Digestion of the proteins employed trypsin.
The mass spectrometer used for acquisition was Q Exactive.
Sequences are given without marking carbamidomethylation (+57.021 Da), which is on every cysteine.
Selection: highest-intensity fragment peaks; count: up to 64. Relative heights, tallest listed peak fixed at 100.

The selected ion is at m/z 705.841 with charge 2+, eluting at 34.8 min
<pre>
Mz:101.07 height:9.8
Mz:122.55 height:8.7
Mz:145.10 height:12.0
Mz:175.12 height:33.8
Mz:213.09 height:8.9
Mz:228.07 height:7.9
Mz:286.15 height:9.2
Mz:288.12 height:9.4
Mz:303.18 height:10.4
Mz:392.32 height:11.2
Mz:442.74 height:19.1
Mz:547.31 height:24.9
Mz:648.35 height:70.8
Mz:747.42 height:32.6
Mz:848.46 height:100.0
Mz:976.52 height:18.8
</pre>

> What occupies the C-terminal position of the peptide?
That is arginine (R).

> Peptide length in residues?
Peptide length = 12 residues.

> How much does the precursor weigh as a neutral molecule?
Taking the proton mass 1.00728 off the m/z and then multiplying by 2 gives 1409.667 Da.

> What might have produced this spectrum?
TADM[Oxidation]QTVTMIQR (99%)

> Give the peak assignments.
imm Q at 101.07 | a2 at 145.10 | y1 at 175.12 | y2-NH3 at 286.15 | b3 at 288.12 | y2 at 303.18 | y4 at 547.31 | y5 at 648.35 | y6 at 747.42 | y7 at 848.46 | y8 at 976.52

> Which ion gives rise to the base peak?
m/z 848.46 is identified as y7, representing the last 7 residues (TVTMIQR), charge 1+.

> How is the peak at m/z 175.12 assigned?
The ion y1 accounts for m/z 175.12: the last residue (R), charge 1+.

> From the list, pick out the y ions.
y1, y2, y4, y5, y6, y7 and y8.